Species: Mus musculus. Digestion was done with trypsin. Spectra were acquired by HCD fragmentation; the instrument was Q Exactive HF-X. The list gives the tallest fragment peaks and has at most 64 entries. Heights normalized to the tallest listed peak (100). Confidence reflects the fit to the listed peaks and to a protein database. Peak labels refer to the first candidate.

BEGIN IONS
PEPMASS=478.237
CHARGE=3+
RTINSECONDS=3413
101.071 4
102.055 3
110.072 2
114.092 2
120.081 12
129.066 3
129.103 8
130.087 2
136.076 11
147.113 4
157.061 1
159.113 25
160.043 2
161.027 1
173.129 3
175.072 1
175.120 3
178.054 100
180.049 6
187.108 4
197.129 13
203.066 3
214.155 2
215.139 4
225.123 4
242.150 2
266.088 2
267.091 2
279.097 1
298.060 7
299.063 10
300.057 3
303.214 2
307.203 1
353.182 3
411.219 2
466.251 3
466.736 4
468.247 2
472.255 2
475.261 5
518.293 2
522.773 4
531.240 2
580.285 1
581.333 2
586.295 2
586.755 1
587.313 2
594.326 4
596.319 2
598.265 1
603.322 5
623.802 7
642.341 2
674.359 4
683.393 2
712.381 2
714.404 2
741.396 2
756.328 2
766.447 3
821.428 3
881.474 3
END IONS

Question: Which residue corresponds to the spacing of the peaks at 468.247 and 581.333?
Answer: gap=113.086; residue=leucine or isoleucine (L/I); residue mass=113.084

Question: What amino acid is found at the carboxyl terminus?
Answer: Lysine, i.e. K.

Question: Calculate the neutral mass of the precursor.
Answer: Neutral mass = 3 × (m/z − 1.00728) = 1431.689 Da.

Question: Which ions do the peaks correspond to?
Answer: y1 +K (147.113), y4 +SSF (468.247), y5 +L (581.333), y7 +GK (766.447), y8 +D (881.474), y9++ +Y (522.773), y10++ +D (580.285), y11++ +S (623.802), b2 +SV (187.108), y1-H2O (129.103), y1-NH3 (130.087), a2 (159.113), imm. F (120.081), imm. Y (136.076)

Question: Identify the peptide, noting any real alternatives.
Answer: SVSDYDGKLSSFK
Est. probability: 0.99
Looks chimeric with: QIEIQFAQGDRK, 3+, precursor 478.26. Ions: b2 (242.150), y2 (303.214), y4 (475.261), y5 (603.322), y6 (674.359), y7 (821.428)